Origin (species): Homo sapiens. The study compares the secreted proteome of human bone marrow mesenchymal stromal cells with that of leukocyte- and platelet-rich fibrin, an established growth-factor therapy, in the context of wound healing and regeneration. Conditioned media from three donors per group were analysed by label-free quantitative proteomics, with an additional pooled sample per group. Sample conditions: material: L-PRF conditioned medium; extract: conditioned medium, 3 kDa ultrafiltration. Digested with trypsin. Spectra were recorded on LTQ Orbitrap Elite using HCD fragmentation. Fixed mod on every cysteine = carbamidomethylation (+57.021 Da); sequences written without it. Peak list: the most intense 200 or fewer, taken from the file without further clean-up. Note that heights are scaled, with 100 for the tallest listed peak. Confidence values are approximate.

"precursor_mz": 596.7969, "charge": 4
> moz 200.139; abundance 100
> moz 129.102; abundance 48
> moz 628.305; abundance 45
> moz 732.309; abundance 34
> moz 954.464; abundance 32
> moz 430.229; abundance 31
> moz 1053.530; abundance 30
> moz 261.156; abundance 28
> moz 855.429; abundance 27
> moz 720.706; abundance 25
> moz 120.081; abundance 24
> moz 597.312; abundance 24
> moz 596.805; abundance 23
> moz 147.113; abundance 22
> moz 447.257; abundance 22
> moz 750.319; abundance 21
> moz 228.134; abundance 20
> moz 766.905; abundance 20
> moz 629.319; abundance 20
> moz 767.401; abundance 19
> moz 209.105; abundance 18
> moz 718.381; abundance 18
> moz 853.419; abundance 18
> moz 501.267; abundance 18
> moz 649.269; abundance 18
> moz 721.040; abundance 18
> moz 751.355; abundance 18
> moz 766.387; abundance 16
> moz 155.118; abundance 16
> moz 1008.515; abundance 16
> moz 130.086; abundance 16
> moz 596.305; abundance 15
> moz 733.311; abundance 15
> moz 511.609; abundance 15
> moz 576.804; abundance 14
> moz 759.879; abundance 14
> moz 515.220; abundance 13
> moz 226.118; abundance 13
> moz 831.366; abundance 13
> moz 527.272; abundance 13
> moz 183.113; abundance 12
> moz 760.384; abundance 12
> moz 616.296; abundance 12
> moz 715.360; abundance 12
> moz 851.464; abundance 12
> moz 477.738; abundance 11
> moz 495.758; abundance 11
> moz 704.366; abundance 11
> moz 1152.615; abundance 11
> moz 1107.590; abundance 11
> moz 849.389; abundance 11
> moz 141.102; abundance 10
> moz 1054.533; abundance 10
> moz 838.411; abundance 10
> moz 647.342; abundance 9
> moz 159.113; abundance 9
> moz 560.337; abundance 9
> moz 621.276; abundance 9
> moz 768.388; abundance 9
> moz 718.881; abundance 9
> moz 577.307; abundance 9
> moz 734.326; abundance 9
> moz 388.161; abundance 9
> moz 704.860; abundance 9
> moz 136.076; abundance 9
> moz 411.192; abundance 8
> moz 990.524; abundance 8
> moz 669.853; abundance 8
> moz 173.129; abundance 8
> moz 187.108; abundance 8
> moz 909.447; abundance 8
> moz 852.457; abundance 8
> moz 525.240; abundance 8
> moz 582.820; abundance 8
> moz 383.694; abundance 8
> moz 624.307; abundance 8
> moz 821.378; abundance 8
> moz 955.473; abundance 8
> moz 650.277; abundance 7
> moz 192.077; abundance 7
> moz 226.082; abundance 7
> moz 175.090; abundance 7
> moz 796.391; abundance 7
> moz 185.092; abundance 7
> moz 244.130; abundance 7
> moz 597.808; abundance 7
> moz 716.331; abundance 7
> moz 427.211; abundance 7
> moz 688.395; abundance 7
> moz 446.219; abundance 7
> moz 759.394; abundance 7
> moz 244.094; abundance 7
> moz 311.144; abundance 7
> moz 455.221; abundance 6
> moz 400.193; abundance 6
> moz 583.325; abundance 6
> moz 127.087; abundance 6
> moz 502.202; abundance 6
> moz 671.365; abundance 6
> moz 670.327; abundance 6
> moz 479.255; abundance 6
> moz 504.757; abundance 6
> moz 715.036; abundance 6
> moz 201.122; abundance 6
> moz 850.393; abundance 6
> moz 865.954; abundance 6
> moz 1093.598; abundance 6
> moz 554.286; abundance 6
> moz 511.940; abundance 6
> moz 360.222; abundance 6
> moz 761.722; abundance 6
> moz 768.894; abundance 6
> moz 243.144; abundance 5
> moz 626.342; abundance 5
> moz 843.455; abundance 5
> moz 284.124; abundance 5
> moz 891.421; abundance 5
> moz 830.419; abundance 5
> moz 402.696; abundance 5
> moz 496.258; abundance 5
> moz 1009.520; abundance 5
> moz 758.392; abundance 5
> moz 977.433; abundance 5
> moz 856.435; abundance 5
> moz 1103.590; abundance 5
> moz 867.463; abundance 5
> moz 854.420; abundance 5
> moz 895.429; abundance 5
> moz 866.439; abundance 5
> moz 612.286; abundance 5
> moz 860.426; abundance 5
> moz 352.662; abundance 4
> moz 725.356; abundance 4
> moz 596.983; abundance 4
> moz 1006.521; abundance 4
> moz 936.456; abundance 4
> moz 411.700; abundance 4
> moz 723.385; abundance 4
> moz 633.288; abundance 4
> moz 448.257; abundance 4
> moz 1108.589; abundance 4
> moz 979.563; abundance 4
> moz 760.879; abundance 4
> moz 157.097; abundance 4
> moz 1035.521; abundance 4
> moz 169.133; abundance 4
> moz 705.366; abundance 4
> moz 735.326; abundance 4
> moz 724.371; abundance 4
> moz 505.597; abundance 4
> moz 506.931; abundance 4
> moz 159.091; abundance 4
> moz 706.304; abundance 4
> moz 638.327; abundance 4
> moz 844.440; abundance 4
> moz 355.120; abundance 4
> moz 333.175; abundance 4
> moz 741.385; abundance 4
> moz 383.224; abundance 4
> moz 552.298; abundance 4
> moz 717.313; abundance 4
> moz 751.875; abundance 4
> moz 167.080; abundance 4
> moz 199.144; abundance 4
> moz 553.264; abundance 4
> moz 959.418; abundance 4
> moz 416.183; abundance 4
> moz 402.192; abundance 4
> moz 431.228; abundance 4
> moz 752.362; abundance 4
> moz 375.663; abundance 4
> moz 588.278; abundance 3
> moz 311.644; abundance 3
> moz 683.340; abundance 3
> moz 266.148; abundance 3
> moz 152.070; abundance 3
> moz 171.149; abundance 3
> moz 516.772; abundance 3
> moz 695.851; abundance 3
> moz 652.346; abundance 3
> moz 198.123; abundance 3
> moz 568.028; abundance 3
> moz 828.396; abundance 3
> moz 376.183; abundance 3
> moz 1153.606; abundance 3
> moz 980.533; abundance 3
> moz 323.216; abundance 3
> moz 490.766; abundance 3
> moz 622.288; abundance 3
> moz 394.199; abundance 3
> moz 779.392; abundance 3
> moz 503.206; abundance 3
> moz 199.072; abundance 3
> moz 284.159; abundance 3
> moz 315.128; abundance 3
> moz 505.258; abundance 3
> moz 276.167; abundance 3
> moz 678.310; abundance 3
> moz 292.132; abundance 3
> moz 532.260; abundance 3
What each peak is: nothing assigned
Candidate: no confident match
Precursor neutral mass: 2383.158 Da